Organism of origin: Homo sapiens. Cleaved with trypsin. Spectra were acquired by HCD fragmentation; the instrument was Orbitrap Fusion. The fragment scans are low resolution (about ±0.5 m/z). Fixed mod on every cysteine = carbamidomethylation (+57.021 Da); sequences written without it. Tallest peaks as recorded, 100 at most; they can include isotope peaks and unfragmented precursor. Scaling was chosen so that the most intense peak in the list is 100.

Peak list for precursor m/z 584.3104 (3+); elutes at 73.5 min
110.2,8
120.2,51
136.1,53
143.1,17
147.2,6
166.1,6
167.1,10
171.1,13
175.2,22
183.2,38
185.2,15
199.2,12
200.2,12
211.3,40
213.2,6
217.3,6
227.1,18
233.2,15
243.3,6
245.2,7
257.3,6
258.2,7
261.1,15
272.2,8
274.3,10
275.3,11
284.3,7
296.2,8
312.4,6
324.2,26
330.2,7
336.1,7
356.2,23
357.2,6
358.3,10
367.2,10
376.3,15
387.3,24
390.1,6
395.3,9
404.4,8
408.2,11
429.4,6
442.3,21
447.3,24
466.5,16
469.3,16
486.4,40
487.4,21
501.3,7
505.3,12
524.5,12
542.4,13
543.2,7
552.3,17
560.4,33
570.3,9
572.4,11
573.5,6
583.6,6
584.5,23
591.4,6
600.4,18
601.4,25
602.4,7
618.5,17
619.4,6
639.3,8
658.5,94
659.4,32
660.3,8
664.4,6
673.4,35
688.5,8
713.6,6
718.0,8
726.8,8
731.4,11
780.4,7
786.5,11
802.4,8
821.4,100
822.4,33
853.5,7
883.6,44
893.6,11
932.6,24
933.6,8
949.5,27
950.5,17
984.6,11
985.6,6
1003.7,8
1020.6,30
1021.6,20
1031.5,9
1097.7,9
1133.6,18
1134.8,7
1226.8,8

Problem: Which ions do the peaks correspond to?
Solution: y_1 = 175.2; y_2 = 274.3; y_3 = 387.3; y_4 = 486.4; y_5 = 601.4; y_6 = 658.5; y_7 = 821.4; y_8 = 949.5; y_9 = 1020.6; b_2 = 261.1; b_3 = 408.2; b_4 = 505.3; b_5 = 618.5; b_6 = 731.4; b_7 = 802.4; y_2-17 = 257.3; a_2 = 233.2; y_10 or b_10-17 = 1133.6; imm. F = 120.2; imm. Y = 136.1; y_5 isotope = 602.4; b_5 isotope = 619.4; y_6 isotope = 659.4; y_7 isotope = 822.4; y_8 isotope = 950.5; y_9 isotope = 1021.6

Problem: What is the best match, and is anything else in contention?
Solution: EMFPIIAQYGDVLVR - confident

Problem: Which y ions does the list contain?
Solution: y1, y2, y3, y4, y5, y6, y7, y8 and y9.

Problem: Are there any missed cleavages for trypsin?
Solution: The peptide contains none.

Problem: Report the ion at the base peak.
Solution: The annotation at m/z 821.4 is y_7, which stands for the last 7 residues (YGDVLVR), charge 1+.

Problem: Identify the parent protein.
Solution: Cytochrome P450 3A5 (CYP3A5, P20815), residues 144 to 158.